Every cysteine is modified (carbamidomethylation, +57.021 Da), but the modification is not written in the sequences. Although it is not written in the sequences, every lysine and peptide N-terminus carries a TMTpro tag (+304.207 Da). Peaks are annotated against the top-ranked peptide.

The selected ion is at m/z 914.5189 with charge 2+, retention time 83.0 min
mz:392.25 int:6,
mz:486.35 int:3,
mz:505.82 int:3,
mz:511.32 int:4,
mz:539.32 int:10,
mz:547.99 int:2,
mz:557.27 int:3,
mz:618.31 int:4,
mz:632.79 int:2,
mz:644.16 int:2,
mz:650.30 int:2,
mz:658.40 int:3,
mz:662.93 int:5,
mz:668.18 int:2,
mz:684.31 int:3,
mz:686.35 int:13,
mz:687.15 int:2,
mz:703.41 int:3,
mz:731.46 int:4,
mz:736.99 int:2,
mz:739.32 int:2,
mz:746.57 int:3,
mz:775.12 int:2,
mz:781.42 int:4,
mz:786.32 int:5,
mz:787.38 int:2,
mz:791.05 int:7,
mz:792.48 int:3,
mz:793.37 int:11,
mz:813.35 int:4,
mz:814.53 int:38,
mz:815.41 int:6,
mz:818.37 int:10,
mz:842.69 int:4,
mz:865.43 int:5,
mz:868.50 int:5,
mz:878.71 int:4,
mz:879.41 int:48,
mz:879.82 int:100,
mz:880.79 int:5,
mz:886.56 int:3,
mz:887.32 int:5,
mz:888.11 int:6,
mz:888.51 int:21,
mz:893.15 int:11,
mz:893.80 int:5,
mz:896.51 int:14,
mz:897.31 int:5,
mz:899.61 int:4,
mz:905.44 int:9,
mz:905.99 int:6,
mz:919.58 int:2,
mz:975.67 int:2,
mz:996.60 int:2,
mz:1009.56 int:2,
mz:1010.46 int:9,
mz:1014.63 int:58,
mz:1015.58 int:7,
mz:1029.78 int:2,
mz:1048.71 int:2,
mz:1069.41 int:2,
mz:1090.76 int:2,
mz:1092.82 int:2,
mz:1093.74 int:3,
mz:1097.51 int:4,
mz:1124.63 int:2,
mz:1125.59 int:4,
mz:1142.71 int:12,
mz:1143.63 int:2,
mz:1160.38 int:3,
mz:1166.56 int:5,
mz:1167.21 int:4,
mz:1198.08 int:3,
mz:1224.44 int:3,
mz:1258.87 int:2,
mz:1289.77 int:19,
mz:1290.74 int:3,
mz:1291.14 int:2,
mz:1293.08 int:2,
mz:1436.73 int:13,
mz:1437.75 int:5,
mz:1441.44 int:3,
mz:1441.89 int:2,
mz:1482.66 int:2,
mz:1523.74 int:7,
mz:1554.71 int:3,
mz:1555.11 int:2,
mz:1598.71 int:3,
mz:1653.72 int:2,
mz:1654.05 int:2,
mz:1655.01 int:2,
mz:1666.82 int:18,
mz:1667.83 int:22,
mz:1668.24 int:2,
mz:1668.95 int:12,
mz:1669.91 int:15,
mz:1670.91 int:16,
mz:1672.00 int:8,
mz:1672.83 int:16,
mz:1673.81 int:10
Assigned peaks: 392.25 b1, 486.35 y4, 511.32 a2, 539.32 b2, 658.40 a3, 686.35 b3, 731.46 y7, 814.53 b4, 815.41 b4 isotope, 818.37 y8, 899.61 y9-H2O, 905.44 precursor-H2O++, 996.60 y10-H2O, 1010.46 b6, 1014.63 y10, 1015.58 y10 isotope, 1097.51 b7, 1124.63 y11-H2O, 1125.59 y11-NH3, 1142.71 y11, 1143.63 y11 isotope, 1166.56 b8-H2O, 1289.77 y12, 1290.74 y12 isotope, 1436.73 y13, 1437.75 y13 isotope, 1441.89 b11, 1654.05 b13, 1655.01 b13 isotope
Sequences that fit:
  SFFQPVSSSAVLVR, 99%
Mods: only the fixed ones
Molecular formula: C78[13C]7H135N19[15N]2O23
Error: +0.9 ppm
Intensity explained: 34%
Bonds covered: 9 of 13
Protein match: Desferrioxamine E biosynthesis protein DesA, Siderophore biosynthesis L-2,4-diaminobutyrate decarboxylase (KY5_2921, A0A291Q8B0)
Position in protein: 294-307
Organism: Streptomyces formicae
Order taken from the database: P5-V6, S8-A10, L12-V13

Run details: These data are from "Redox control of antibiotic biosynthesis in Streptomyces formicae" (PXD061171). Source organism: Streptomyces formicae. enzyme=trypsin. The measurements used Orbitrap Eclipse as the mass spectrometer and CID for fragmentation. Low-resolution MS/MS; allow 0.5 m/z on fragment masses.